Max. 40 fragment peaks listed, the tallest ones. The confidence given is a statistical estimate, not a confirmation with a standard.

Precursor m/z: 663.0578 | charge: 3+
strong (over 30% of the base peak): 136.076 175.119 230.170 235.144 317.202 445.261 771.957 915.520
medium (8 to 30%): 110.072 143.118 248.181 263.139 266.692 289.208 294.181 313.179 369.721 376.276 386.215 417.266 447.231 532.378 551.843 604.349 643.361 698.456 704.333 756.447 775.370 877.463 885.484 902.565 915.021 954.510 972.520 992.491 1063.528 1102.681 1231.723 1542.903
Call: (tmt)-SQPTIESILQEK(tmt)R - 99%
From protein: Acetyl-coenzyme A synthetase (acsA, Q31NI7) | Order taken from the database: P3-T4, L9-E11
Peak labels:
ion	m/z
y1 +R	175.119
y2 +K(tmt)	532.378
y2++	266.692
y5 +LQE	902.565
y7 +SI	1102.681
y7++	551.843
y8 +E	1231.723
y11 +PTI	1542.903
y11++	771.957
b1 +(tmt)-S	317.202
b2 +Q	445.261
b4 +PT	643.361
b5 +I	756.447
b6 +E	885.484
b7 +S	972.520
b7-H2O	954.510
a1	289.208
a2	417.266
tag ion	230.170

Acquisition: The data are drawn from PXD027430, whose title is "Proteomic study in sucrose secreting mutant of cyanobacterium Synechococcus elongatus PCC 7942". The sample was obtained from Synechococcus elongatus PCC 7942 = FACHB-805. Sample details: strain: PCC 7942. Digestion protease: trypsin. Instrument: Q Exactive HF.